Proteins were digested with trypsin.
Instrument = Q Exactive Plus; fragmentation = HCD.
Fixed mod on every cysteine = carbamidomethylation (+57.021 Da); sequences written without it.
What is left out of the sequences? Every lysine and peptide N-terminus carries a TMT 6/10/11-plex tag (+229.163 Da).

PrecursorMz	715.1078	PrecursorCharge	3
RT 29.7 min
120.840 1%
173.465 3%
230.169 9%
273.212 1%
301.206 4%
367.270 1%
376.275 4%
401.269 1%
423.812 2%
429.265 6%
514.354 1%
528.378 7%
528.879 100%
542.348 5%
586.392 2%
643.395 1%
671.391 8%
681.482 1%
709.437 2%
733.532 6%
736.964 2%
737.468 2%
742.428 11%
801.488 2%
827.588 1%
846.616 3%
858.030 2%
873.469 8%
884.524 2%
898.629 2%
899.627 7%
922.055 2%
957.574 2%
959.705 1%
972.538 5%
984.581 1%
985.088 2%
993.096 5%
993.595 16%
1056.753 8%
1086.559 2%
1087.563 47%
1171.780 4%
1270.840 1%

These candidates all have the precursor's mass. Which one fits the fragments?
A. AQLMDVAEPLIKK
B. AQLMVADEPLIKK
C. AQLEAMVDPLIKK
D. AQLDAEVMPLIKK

C. Series b and y, matched ions: 16 for A, 16 for B, 24 for C and 16 for D.

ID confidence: 99%
Labelled peaks: 230.17 whole tag; 273.21 a1; 301.21 b1; 367.27 y2(2+); 376.28 y1; 401.27 a2; 423.81 y3(2+); 429.27 b2; 514.35 a3; 528.88 y5(2+); 542.35 b3; 586.39 y6(2+); 643.40 a4; 671.39 b4; 681.48 PLIK internal; 709.44 parent-17(3+); 733.53 y2; 736.96 y9(2+); 737.47 y9(2+) iso1; 742.43 b5; 801.49 y10(2+); 846.62 y3; 858.03 y11(2+); 873.47 b6; 884.52 b12(2+); 922.06 y12(2+); 959.71 y4; 972.54 b7; 1056.75 y5; 1087.56 b8; 1171.78 y6; 1270.84 y7